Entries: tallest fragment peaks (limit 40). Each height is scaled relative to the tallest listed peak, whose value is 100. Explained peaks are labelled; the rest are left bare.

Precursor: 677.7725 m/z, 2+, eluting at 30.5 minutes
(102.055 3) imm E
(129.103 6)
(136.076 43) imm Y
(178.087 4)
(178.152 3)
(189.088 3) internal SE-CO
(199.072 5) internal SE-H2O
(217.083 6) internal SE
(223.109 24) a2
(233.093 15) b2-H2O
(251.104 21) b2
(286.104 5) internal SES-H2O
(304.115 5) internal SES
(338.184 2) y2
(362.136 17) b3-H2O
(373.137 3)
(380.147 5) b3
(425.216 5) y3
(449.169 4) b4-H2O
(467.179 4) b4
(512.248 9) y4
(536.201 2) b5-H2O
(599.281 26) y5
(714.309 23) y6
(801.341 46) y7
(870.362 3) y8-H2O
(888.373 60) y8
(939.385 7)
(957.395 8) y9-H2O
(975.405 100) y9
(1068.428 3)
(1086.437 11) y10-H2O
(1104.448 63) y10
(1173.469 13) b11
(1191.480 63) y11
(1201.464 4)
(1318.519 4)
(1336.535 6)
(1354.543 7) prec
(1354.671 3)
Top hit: YSESSSDSSSRY
Confidence: 99%
Chemical formula: C54H79N15O26 | Calculated monoisotopic mass: 1353.5321 Da | Precursor error: -1.2 ppm | Share of listed intensity explained: 93% | From protein: Bromodomain and WD repeat-containing protein 1 (BRWD1, Q9NSI6) | Residues: 854-865 | Protein's organism: Homo sapiens | Neutral mass: 1353.530 Da

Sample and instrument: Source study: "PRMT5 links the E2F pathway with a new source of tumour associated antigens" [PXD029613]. Biological source: Homo sapiens. HLA class I complexes immunoprecipitated with W6/32 antibody, eluted with acetic acid, peptides separated on ProSwift RP-1S into two pooled fractions (even/odd), label-free, Orbitrap Fusion Lumos. Recorded for this sample: strain: HCT116; material: colon cancer cells. A protease was not used on the sample before the peptides were measured. The measurements were made on Orbitrap Fusion Lumos.